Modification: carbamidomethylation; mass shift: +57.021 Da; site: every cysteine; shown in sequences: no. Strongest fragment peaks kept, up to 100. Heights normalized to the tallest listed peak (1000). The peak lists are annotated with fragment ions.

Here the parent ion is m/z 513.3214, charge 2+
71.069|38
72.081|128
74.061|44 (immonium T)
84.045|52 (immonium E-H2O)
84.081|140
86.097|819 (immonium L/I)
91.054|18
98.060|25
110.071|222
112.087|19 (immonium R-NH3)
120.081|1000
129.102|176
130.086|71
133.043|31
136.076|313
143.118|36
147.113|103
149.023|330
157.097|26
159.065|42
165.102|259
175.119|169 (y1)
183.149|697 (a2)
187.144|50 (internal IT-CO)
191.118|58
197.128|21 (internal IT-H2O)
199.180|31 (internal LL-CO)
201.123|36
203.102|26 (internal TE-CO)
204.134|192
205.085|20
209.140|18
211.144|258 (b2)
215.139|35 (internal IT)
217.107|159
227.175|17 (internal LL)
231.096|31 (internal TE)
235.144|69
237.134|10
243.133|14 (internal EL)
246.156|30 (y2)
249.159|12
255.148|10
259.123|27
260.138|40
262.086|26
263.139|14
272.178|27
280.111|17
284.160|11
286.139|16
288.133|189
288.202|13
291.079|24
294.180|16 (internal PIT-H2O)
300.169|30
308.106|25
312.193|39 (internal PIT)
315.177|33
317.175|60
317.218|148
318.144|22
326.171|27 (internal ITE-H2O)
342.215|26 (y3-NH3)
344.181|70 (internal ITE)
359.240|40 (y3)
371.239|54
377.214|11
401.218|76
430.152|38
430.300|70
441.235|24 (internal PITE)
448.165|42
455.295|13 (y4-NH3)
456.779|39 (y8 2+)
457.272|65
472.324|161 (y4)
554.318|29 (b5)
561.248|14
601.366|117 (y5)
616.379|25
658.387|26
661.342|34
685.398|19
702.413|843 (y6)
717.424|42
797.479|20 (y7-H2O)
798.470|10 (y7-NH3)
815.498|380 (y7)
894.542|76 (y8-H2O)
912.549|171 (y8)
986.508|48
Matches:
* IPITELLAR (confidence 0.99)
Modifications: none | Molecular formula: C47H84N12O13 | Theoretical neutral mass: 1024.6281 Da | Precursor mass error: +0.2 ppm | Matched intensity: 48% | Cleavages seen: 8 of 8 | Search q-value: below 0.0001 | Source protein: Mitochondrial-processing peptidase subunit beta (A0A3Q0KC72) | Residues: 418-426 | Organism: Schistosoma mansoni | Residues the ladder does not order: none
Likely co-fragmented peptide: FCTWLLGK, charge 2, m/z 512.77; its peaks: y1 at 147.11 | y2 at 204.13 | b2 at 308.11 | y3 at 317.22 | y4 at 430.30 | y5 at 616.38 | y6 at 717.42

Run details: The sample comes from Schistosoma mansoni. Conditions of this sample: material: male head; time: adult, 45 days after mouse infection; sex: male. Proteolysis: trypsin.